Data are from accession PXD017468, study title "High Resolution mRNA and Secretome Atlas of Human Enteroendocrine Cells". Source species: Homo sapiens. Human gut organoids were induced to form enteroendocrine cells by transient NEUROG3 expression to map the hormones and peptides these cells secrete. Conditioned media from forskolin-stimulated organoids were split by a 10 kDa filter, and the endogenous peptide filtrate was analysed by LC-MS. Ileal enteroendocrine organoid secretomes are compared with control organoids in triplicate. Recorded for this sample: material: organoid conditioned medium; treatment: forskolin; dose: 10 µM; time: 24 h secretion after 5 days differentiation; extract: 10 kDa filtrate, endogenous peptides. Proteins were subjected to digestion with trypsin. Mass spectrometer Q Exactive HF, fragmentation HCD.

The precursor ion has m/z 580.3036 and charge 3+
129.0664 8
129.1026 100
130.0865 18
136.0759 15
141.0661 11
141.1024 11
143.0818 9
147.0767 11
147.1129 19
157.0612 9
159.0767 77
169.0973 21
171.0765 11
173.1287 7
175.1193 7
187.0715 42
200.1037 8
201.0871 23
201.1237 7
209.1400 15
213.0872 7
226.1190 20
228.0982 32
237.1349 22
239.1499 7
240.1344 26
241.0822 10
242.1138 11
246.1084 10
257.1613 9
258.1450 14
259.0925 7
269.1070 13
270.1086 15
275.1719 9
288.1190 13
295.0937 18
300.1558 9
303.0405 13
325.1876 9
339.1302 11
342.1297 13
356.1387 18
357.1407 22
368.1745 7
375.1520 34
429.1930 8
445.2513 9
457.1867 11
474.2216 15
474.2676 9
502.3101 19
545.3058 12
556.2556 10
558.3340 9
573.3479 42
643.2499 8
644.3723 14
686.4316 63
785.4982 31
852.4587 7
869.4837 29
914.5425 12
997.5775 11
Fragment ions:
ion	m/z
y(1) +K	147.1129
y(2) +Q	275.1719
y(4) +AQ	474.2676
y(5) +A	545.3058
y(6) +V	644.3723
y(8) +PQ	869.4837
y(9) +K	997.5775
b(2) +DA	187.0715
b(3) +T	288.1190
b(4) +S	375.1520
b(6) +MH	643.2499
y(1)-H2O	129.1026
y(1)-NH3	130.0865
y(2)-H2O	257.1613
y(2)-NH3	258.1450
y(8)-NH3	852.4587
b(3)-H2O	270.1086
b(4)-H2O	357.1407
a(2)	159.0767
internal PQV	325.1876
internal SMH	356.1387
internal MHV	368.1745
internal TSMH	457.1867
Candidate: DATSMHVKPQVAAQQK
Probability: 99%
Modified residues: none
Chemical formula: C73H123N23O24S
Backbone bonds with an ion: 11 of 15
Taxon: Homo sapiens
Observed mass: 1737.889 Da
Termini: one end was not made by the enzyme
Order taken from the database: D1-A2, M5-H6, P9-Q10, A13-Q14